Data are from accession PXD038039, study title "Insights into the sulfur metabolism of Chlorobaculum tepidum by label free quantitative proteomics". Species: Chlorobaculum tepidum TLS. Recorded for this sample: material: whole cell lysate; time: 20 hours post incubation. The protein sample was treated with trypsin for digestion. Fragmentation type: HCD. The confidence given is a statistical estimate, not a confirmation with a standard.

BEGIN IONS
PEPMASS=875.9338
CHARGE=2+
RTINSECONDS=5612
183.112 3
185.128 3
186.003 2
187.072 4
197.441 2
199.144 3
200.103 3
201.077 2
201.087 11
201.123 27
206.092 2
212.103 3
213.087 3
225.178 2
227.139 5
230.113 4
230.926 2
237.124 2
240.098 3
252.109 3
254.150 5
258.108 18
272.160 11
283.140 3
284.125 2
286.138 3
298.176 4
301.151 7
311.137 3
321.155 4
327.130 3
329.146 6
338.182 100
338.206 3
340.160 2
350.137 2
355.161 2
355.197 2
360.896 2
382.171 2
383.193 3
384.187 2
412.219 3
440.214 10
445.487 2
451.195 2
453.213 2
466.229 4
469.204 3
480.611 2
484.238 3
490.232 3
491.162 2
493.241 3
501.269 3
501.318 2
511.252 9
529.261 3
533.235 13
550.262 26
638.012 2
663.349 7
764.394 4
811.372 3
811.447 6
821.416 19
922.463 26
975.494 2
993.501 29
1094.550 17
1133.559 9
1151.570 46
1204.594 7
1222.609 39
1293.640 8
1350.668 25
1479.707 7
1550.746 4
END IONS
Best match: SLAEGAAGTATGTLPDYR
Confidence: 99%
Modified residues: none | Formula: C74H119N21O28 | Calculated monoisotopic mass: 1749.8533 Da | Mass error: -0.2 ppm | Explained intensity: 84% | Cleavages seen: 15 of 17 | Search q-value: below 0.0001 | Source protein: N(6)-L-threonylcarbamoyladenine synthase (CT0139, Q8KG29) | Protein's organism: Chlorobaculum tepidum | Observed mass: 1749.853 Da
Labelled peaks: y2 (338.182), y11 (1151.570), y12 (1222.609), y9 (993.501), b2 (201.123), y4 (550.262), y8 (922.463), y14 (1350.668), y7 (821.416), int(AEG) (258.108), y10 (1094.550), y4-NH3 (533.235), int(AE) (201.087), b3 (272.160), b5-H2O (440.214), b6-H2O (511.252), y11-H2O (1133.559), y13 (1293.640), y15 (1479.707), y5 (663.349), y12-H2O (1204.594), int(AAGT) (301.151), int(AEGA) (329.146), b3-H2O (254.150), int(EG) (187.072), y2-NH3 (321.155), y6 (764.394), int(AGT) (230.113), y16 (1550.746), int(PD) (213.087), int(AEG-H2O) (240.098), a6 (501.269), b4-H2O (383.193), int(LA) (185.128), b6 (529.261), b2-H2O (183.112), int(AGT-H2O) (212.103), int(GAA) (200.103), y9-H2O (975.494), y3 (453.213)